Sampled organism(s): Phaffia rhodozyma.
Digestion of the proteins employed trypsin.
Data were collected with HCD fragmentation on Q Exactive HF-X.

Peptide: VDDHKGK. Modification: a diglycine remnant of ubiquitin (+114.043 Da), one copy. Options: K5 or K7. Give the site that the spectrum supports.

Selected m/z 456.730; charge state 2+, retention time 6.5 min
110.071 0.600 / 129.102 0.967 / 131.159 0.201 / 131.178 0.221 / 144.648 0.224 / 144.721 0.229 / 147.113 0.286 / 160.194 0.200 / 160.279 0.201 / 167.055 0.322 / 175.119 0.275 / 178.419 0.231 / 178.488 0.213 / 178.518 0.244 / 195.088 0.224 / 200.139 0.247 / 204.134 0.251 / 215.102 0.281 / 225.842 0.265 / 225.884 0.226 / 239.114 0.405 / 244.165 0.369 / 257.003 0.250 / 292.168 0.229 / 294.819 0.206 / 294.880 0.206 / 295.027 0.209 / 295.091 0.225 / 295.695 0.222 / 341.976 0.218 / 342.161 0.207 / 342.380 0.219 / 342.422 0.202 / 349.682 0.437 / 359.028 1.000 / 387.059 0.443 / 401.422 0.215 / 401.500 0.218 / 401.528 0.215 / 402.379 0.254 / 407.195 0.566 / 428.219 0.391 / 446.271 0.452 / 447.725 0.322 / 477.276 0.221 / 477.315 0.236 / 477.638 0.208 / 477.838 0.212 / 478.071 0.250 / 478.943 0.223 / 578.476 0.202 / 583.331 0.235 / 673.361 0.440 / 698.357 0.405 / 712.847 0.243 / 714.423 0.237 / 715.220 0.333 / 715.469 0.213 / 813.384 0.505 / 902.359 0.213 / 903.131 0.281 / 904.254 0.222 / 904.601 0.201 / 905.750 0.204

The site of modification is K5; the peptide is VDDHK(gg)GK. What is seen for y1 at 147.113 and y2 at 204.134 fits K5 and does not fit K7.

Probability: 99%
Interpreted peaks: 110.071 Imm-H; 129.102 y1-H2O; 147.113 y1; 204.134 y2; 215.102 b2; 292.168 y4 2+; 349.682 y5 2+; 407.195 y6 2+; 446.271 y3; 447.725 p-H2O 2+; 583.331 y4; 698.357 y5; 813.384 y6